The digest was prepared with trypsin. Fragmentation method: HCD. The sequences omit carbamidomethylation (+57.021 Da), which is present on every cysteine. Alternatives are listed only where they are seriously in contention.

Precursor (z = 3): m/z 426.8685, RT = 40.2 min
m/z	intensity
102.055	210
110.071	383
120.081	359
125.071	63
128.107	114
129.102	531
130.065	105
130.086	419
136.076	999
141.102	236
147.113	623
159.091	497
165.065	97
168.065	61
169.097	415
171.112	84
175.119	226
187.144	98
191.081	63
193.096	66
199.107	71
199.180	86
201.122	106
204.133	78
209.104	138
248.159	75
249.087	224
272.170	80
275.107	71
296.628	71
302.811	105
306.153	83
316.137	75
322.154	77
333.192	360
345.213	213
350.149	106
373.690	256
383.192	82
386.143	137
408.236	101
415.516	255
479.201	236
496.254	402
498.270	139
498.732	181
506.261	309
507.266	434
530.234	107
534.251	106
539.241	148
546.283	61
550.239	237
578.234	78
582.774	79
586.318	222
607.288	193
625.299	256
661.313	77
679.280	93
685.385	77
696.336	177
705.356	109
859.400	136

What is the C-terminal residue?
Lysine, i.e. K.

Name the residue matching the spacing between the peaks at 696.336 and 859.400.
Here the gap is 163.064, a match for tyrosine (Y) with its residue mass of 163.063.

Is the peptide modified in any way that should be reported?
Negative.

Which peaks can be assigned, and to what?
* 147.113 = y(1)
* 333.192 = y(2)
* 496.254 = y(3)
* 625.299 = y(4)
* 696.336 = y(5)
* 859.400 = y(6)
* 498.732 = y(7)^2
* 534.251 = y(8)^2
* 582.774 = y(9)^2
* 129.102 = y(1)-18
* 130.086 = y(1)-17
* 607.288 = y(4)-18
* 306.153 = int PAH
* 102.055 = imm(E)
* 110.071 = imm(H)
* 136.076 = imm(Y)
* 159.091 = imm(W)

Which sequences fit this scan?
NPAHYAEYWK
Certainty: 0.99

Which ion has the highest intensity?
At m/z 136.076 the ion is imm(Y), which denotes the immonium ion of tyrosine.